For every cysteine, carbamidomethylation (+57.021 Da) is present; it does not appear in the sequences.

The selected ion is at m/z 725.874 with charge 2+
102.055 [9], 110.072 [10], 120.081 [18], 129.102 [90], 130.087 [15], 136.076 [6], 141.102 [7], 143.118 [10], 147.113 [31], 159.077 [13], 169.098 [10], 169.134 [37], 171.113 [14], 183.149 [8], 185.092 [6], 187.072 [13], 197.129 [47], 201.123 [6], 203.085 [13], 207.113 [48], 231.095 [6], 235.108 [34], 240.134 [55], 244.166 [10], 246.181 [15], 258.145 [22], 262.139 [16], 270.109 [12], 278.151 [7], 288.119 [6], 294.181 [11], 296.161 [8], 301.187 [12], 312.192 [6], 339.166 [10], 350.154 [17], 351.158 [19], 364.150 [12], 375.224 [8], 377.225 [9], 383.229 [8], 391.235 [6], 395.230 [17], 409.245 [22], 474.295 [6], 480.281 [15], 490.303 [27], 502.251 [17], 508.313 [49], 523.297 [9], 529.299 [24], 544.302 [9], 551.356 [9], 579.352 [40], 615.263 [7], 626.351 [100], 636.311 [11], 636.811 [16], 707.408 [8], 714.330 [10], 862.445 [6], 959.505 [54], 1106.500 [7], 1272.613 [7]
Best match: SFEKPSSVDEVVK
Est. probability: 99%
Other possibilities: none close
Mods: none
Chemical formula: C64H103N15O23
Calculated mass: 1449.7351 Da
Matched intensity: 30%
Bonds covered: 7 of 12
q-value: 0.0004
Source protein: Nuclear polyadenylated RNA-binding protein 4 (HRP1, Q99383)
Residues: 206-218
Species: Saccharomyces cerevisiae
Observed mass: 1449.733 Da
Marked peaks:
102.055  immonium E
120.081  immonium F
129.102  y1-H2O
130.087  y1-NH3
147.113  y1
207.113  a2
235.108  b2
246.181  y2
364.150  b3
474.295  y4
544.302  y10++
615.263  int. PSSVDE
959.505  y9
1106.500  b10

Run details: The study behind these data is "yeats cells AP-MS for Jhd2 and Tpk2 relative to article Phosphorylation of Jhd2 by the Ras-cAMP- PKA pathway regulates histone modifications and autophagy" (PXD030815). The material is from Saccharomyces cerevisiae. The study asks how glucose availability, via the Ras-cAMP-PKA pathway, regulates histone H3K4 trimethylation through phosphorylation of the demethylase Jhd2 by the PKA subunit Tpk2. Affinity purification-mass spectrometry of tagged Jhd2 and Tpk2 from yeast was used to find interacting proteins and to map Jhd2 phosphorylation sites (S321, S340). Conditions of this sample: material: affinity-purified protein complexes from cell lysate; medium: YPD rich medium; time: grown to OD600 1.0; extract: anti-FLAG or IgG bead affinity purification, on-bead trypsin digest. Enzymatic digestion was performed using trypsin. The fragmentation method was HCD, and the measurements were made on Q Exactive HF.